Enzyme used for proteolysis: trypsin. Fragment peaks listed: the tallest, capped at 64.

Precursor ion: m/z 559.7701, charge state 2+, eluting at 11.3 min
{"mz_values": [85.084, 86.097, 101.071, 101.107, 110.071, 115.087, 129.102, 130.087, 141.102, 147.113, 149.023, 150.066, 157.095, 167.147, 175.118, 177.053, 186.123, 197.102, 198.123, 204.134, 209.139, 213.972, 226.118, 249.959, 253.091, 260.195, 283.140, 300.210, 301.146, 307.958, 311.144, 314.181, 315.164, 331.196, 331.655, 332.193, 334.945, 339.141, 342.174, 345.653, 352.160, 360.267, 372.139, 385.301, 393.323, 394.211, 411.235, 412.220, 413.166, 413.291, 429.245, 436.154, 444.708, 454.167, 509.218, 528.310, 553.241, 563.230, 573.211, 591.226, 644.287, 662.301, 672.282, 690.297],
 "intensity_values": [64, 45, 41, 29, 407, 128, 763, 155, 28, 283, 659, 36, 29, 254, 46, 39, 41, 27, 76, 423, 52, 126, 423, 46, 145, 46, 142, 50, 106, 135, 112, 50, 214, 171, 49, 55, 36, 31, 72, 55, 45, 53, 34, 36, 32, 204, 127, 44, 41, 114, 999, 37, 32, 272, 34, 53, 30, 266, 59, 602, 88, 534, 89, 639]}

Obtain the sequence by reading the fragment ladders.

A precursor at m/z 559.7701 with charge 2+ means a neutral mass of 1117.526 Da.

y series, C-terminal residue first, counted from water plus a proton (19.018):
y1 147.113: +128.095 = K
y2 204.134: +57.021 = G
y3 332.193: +128.059 = Q
y4 429.245: +97.052 = P
y5 528.310: +99.065 = V
Step from the last y ion to MH+: 590.22 = a stretch of undetermined residues

b series | from N-terminus | start H+ (1.007):
b? 339.141: +338.134 = a stretch of undetermined residues
b? 454.167: +115.026 = D
b? 591.226: +137.059 = H
b? 690.297: +99.071 = V

That gives <338.134>DHVPQGK; these steps do not settle the rest.

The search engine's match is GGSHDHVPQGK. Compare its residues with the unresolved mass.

GGSH accounts for the 338.134 gap (calc. 338.134).
Calculated mass 1117.526 Da; observed 1117.526 Da.

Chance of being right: 99%
Fragment assignments:
ion	m/z
y(4)	429.245
y(1)-H2O	129.102
b(7)	690.297
b(6)	591.226
a(7)	662.301
internal PQ	226.118
y(2)	204.134
imm. H	110.071
y(1)	147.113
b(5)	454.167
a(6)	563.230
y(3)-NH3	315.164
y(1)-NH3	130.087
internal HD	253.091
internal PQG	283.140
y(4)-H2O	411.235
a(4)	311.144
b(7)-H2O	672.282
internal PQ-CO	198.123
b(6)-H2O	573.211
y(3)	332.193
b(7)^2	345.653
y(5)	528.310
y(3)-H2O	314.181
internal DHV	352.160
y(4)-NH3	412.220
y(2)-H2O	186.123
imm. Q	101.071
b(5)-H2O	436.154
b(4)	339.141
imm. K	101.107